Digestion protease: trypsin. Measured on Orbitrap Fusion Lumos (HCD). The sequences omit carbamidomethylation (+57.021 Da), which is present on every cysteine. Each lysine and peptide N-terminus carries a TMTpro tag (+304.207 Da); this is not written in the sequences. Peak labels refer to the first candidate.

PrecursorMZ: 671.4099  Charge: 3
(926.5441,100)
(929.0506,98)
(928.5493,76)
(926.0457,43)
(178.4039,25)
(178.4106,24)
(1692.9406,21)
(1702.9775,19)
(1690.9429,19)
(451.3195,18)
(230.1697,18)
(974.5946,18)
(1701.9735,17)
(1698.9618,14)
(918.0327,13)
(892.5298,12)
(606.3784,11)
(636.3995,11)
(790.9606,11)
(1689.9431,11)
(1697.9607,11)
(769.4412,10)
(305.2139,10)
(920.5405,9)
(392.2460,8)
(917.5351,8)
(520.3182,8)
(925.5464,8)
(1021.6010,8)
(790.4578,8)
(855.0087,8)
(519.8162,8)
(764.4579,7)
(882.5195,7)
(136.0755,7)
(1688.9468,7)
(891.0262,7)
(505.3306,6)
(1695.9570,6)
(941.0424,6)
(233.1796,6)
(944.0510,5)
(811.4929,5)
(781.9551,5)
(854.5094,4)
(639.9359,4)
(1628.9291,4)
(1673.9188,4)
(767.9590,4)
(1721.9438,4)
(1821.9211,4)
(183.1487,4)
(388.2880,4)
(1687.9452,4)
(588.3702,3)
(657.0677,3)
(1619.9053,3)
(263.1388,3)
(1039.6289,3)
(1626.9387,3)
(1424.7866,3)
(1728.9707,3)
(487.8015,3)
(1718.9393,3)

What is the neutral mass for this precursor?
With 1.00728 as the proton mass, (m/z − 1.00728) × 3 = 2011.208 Da.

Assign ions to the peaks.
- 451.3195: y1+ +K
- 636.3995: y3+ +GQ
- 764.4579: y4+ +Q
- 974.5946: y6+ +PL
- 487.8015: y6++
- 392.2460: b1+ +S
- 505.3306: b2+ +L
- 606.3784: b3+ +T
- 769.4412: b4+ +Y
- 882.5195: b5+ +L
- 519.8162: b6++ +R
- 588.3702: b3-H2O+
- 1021.6010: b6-NH3+
- 136.0755: imm Y
- 305.2139: cleaved tag
- 520.3182: b6++ 13C

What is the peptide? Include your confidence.
SLTYLRPLQGQK (99%)

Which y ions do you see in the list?
y1, y3, y4 and y6.

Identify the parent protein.
NBAS subunit of NRZ tethering complex (NBAS, A2RRP1), residues 1441 to 1452.

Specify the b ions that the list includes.
b1, b2, b3, b4, b5 and b6.

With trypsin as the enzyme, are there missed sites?
No site was missed.